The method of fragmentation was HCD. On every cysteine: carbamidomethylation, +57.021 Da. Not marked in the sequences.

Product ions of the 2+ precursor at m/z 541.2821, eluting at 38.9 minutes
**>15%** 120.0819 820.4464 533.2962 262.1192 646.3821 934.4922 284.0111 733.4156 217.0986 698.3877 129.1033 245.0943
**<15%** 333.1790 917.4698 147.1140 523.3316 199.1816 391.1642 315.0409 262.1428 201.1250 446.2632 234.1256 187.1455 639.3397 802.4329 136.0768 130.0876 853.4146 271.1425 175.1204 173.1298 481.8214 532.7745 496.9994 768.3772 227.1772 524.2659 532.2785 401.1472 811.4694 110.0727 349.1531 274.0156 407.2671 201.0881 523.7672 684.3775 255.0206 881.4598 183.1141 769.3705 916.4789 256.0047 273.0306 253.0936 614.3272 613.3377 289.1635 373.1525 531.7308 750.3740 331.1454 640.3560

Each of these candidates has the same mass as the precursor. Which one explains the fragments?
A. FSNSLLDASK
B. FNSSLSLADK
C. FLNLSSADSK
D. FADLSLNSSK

Choose B, FNSSLSLADK.

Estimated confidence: 0.99
Labelled peaks:
imm(F) 120.0819
y(1)-H2O+ 129.1033
y(1)-NH3+ 130.0876
y(1)+ 147.1140
internal SL-CO 173.1298
internal SL-H2O 183.1141
internal SL 201.1250
a(2)+ 234.1256
b(2)-NH3+ 245.0943
b(2)+ 262.1192
y(2)+ 262.1428
b(3)-H2O+ 331.1454
y(3)+ 333.1790
b(3)+ 349.1531
y(4)+ 446.2632
precursor-H2O++ 532.2785
precursor-NH3++ 532.7745
y(5)+ 533.2962
y(6)+ 646.3821
y(7)+ 733.4156
y(8)-H2O+ 802.4329
y(8)+ 820.4464
y(9)-H2O+ 916.4789
y(9)-NH3+ 917.4698
y(9)+ 934.4922